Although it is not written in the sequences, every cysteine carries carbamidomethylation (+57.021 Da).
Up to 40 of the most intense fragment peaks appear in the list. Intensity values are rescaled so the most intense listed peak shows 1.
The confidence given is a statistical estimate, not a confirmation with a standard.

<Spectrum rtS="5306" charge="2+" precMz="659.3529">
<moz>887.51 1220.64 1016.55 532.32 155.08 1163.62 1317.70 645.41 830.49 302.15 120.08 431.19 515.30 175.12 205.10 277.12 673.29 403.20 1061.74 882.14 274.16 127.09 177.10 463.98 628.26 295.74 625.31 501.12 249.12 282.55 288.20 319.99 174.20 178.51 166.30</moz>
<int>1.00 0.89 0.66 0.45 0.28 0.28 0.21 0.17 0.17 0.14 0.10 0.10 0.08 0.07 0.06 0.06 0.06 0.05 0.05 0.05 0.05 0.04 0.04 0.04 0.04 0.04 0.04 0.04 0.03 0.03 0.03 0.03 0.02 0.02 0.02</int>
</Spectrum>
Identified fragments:
y1: 175.12
y4: 532.32
y5: 645.41
y7: 830.49
y8: 887.51
y9: 1016.55
y10: 1163.62
y11: 1220.64
b2: 155.08
b3: 302.15
b4: 431.19
b7: 673.29
y4-17: 515.30
a2: 127.09
a3: 274.16
a4: 403.20
precursor: 1317.70
int GF-28: 177.10
int GF: 205.10
int FE-28: 249.12
int FE: 277.12
F immonium: 120.08
Top candidate: PGFEGGQLPLFR, 99%
Modified residues: none; Theoretical neutral mass: 1316.6877 Da; Share of listed intensity explained: 92%; Backbone bonds with an ion: 8 of 11; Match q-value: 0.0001; Protein: Large ribosomal subunit protein uL15 (rplO, P0A0F5); Protein positions: 48-59; Taxon: Staphylococcus aureus; Order taken from the database: G6-Q7, P9-F11

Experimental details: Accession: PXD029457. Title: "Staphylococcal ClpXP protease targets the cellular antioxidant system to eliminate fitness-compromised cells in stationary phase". The sample originates from Staphylococcus aureus. The peptides result from digestion with trypsin. Acquired on Orbitrap Fusion Lumos.